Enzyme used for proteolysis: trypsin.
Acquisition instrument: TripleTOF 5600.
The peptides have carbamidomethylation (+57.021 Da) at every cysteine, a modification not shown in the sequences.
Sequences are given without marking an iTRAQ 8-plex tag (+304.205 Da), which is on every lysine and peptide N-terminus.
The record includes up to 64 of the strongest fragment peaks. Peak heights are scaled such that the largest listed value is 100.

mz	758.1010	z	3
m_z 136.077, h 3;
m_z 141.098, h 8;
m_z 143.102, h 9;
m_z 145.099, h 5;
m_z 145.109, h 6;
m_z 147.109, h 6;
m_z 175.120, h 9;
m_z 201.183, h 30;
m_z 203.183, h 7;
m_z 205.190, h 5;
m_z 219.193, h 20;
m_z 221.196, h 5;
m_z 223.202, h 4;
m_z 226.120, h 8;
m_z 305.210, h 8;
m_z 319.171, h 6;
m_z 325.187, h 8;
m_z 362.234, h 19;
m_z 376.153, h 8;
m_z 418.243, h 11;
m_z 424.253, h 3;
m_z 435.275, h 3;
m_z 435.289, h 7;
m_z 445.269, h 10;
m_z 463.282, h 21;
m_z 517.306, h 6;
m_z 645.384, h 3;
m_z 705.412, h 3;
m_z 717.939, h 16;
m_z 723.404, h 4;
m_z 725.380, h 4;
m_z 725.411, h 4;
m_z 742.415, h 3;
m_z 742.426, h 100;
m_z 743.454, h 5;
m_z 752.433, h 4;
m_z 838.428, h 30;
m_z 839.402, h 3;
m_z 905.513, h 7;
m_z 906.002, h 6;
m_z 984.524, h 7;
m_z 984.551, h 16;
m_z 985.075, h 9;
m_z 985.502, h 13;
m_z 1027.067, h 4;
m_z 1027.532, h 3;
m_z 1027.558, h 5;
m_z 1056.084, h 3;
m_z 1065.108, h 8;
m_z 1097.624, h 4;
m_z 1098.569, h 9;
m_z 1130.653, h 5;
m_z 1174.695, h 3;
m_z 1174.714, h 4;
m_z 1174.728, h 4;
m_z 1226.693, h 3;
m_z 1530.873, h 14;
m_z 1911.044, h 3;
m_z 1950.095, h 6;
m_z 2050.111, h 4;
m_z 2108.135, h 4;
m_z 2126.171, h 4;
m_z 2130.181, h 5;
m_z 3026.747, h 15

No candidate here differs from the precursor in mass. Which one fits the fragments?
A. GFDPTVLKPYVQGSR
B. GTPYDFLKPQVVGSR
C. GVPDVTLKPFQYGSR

B

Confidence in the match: 0.99
Interpreted peaks: [(742.426, "y_7"), (838.428, "b_5"), (463.282, "b_2"), (362.234, "b_1"), (717.939, "y_10++"), (1530.873, "b_8"), (985.502, "b_6"), (418.243, "y_4"), (445.269, "b_2-H2O"), (175.120, "y_1"), (1098.569, "b_7"), (226.120, "internal PQ"), (325.187, "internal PQV"), (376.153, "internal PYD"), (905.513, "y_13++"), (435.289, "a_2"), (319.171, "y_3"), (517.306, "y_5"), (723.404, "b_4"), (1174.714, "y_8"), (752.433, "prec-NH3+++"), (136.077, "immonium Y"), (424.253, "internal PQVV"), (1911.044, "y_14")]